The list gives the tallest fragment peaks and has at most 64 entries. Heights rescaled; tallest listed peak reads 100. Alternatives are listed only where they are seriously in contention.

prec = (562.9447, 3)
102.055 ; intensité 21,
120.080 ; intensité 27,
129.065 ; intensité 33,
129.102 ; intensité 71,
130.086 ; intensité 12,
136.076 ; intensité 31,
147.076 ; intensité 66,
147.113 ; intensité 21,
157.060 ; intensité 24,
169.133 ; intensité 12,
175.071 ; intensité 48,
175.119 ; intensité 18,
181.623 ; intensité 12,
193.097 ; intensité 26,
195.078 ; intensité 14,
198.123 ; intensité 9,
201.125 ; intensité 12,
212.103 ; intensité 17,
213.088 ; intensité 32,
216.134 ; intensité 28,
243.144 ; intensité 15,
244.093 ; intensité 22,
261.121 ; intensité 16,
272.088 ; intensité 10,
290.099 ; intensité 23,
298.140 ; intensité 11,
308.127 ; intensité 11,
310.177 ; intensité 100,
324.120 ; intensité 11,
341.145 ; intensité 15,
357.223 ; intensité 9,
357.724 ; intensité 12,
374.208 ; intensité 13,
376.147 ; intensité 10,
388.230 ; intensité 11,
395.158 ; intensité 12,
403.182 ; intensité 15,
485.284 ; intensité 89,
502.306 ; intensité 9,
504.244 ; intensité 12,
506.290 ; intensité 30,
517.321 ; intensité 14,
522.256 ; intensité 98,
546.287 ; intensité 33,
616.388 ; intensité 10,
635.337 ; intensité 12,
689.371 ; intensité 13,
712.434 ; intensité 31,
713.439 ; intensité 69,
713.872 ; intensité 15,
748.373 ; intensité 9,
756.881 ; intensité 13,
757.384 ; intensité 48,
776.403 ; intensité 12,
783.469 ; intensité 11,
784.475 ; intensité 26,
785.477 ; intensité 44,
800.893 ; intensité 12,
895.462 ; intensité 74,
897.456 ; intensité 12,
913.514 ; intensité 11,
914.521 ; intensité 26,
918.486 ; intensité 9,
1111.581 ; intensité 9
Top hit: SSSSDLSKPYIPDYK
Confidence: highly likely
Mods: none
Chemical formula: C75H115N17O27
Monoisotopic mass: 1685.8148 Da
Share of listed intensity explained: 43%
Cleavages seen: 6 of 14
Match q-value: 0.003
Order not shown by the fragments: S3-K8, P9-Y10, P12-D13
Fragment annotation:
* 129.102 = y_1-H2O
* 130.086 = y_1-NH3
* 136.076 = Y immonium
* 147.076 = a_2
* 147.113 = y_1
* 157.060 = b_2-H2O
* 175.071 = b_2
* 244.093 = b_3-H2O
* 272.088 = internal SSD-H2O
* 290.099 = internal SSD
* 310.177 = y_2
* 374.208 = internal PYI
* 403.182 = internal SSDL
* 502.306 = internal KPYI
* 504.244 = y_4-H2O
* 522.256 = y_4
* 635.337 = y_5
* 748.373 = y_13-NH3++
* 756.881 = y_13++
* 895.462 = y_7

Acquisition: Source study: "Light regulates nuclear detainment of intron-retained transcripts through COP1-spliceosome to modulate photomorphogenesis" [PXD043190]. The sample was prepared from Arabidopsis thaliana. Digestion: trypsin. Data were collected with HCD fragmentation on Orbitrap Fusion.